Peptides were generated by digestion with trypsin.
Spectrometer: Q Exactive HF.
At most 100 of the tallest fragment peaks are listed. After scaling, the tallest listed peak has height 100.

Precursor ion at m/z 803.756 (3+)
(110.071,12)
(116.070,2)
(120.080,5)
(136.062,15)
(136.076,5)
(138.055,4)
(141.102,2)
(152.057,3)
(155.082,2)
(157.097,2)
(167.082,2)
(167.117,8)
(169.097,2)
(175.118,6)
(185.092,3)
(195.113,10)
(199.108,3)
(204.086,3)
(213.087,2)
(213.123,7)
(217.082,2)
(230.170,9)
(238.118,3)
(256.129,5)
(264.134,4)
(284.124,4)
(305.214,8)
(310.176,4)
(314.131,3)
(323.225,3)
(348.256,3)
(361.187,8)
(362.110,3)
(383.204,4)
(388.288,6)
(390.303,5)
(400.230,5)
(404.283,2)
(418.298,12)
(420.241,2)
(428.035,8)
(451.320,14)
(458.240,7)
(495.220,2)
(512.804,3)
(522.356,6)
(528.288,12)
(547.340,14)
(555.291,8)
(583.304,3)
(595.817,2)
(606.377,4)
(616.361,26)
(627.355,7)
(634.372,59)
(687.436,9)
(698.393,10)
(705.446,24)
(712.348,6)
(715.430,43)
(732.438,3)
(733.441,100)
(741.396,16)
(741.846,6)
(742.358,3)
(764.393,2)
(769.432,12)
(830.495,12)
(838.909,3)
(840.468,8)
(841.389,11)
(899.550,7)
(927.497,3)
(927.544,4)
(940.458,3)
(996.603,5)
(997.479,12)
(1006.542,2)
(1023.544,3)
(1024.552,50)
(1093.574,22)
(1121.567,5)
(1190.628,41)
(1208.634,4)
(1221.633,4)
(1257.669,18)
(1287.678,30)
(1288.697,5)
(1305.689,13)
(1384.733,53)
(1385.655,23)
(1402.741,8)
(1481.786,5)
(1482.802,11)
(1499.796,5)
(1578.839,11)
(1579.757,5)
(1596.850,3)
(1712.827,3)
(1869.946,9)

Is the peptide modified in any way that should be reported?
Yes. The peptide carries the following: a TMTpro tag on the N-terminus and phosphorylation on S10.

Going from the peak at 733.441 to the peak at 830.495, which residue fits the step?
That is a gap of 97.054, so it matches proline (P) (residue mass 97.053).

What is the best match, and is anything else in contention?
- (tmtpro)-LESVPPPPPS(ph)PSAAAVGAPGAR 99%

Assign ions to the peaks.
175.118 = y1; 400.230 = y4; 528.288 = y6; 627.355 = y7; 698.393 = y8; 769.432 = y9; 840.468 = y10; 927.497 = y11; 1024.552 = y12; 1385.655 = y15; 1579.757 = y17; 838.909 = y18 2+; 418.298 = b1; 547.340 = b2; 634.372 = b3; 733.441 = b4; 830.495 = b5; 927.544 = b6; 383.204 = y4-NH3; 1006.542 = y12-H2O; 1093.574 = y13-H3PO4; 1190.628 = y14-H3PO4; 595.817 = y14-H3PO4 2+; 1287.678 = y15-H3PO4; 1384.733 = y16-H3PO4; 1481.786 = y17-H3PO4; 741.396 = y17-H3PO4 2+; 1578.839 = y18-H3PO4; 616.361 = b3-H2O; 715.430 = b4-H2O; 390.303 = a1; 606.377 = a3; 705.446 = a4; 899.550 = a6; 141.102 = AP-CO internal; 155.082 = PG internal; 157.097 = VG internal; 167.082 = PS-H2O internal; 167.117 = PP-CO internal; 169.097 = AP internal; 185.092 = PS internal; 195.113 = PP internal; 217.082 = ES internal; 238.118 = PSA-H2O internal; 256.129 = PSA internal; 362.110 = PPS(ph) internal; 305.214 = cleaved tag

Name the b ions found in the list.
b1, b2, b3, b4, b5 and b6.

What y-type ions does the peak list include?
y1, y4, y6, y7, y8, y9, y10, y11, y12, y15, y17 and y18.